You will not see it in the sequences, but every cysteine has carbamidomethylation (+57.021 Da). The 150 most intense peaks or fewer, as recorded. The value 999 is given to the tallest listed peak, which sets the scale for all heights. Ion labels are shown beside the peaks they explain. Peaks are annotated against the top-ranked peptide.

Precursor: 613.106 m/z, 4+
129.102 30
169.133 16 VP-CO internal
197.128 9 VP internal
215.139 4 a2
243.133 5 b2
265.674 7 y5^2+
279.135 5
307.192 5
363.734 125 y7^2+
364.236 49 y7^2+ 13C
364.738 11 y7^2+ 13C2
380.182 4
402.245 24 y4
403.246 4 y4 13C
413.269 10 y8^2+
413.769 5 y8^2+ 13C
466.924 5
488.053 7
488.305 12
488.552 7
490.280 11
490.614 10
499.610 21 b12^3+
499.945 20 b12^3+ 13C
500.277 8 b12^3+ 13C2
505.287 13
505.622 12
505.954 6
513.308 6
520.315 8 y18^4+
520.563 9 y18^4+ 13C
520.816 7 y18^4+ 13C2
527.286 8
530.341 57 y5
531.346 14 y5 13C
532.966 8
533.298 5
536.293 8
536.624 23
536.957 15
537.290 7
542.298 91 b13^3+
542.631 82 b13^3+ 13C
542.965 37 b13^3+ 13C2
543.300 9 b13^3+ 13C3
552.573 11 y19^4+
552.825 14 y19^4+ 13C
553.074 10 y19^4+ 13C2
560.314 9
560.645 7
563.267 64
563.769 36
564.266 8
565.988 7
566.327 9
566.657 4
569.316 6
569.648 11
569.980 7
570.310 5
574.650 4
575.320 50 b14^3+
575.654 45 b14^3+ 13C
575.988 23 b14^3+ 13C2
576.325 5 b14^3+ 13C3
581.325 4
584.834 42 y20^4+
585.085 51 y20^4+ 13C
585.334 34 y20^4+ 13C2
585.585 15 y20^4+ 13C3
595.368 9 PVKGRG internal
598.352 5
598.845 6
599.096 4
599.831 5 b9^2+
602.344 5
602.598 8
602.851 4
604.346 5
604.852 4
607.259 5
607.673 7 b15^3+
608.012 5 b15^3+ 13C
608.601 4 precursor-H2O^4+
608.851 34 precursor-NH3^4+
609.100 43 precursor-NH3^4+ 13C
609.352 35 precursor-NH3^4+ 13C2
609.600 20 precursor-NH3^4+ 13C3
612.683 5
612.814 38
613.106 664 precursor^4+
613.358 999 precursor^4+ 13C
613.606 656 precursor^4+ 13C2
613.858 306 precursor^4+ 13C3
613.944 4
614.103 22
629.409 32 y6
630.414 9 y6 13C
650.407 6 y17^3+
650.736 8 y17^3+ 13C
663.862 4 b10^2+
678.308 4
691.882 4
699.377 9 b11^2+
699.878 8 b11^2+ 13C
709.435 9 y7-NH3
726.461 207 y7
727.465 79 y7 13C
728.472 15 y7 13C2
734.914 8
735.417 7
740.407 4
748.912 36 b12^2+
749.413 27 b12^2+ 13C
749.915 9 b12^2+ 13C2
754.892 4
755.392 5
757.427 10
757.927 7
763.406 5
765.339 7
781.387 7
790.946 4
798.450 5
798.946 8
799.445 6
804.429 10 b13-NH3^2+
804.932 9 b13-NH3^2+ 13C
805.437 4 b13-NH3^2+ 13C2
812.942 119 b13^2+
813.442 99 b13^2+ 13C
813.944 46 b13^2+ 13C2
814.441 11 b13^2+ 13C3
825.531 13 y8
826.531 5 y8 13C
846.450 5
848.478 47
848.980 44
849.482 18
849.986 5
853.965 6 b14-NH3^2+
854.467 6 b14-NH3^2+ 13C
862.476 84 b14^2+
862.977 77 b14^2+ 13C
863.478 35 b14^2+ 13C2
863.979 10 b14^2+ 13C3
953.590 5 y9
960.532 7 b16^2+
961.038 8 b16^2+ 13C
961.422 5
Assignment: LEEERRKKEQAVQVPVKGRGL 99%
Monoisotopic mass: 2448.3925 Da
Cleavages seen: 13 of 20
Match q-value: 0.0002
Neutral mass: 2448.395 Da

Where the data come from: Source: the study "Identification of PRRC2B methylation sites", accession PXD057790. Sample organism: Homo sapiens. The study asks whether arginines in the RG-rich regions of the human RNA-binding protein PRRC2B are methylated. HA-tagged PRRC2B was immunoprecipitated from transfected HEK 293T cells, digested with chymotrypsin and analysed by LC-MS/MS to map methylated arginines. Recorded for this sample: strain: HEK 293T; extract: chymotrypsin digest. Proteins were proteolysed with chymotrypsin. Peptides were fragmented with HCD and the spectra were recorded on Q Exactive.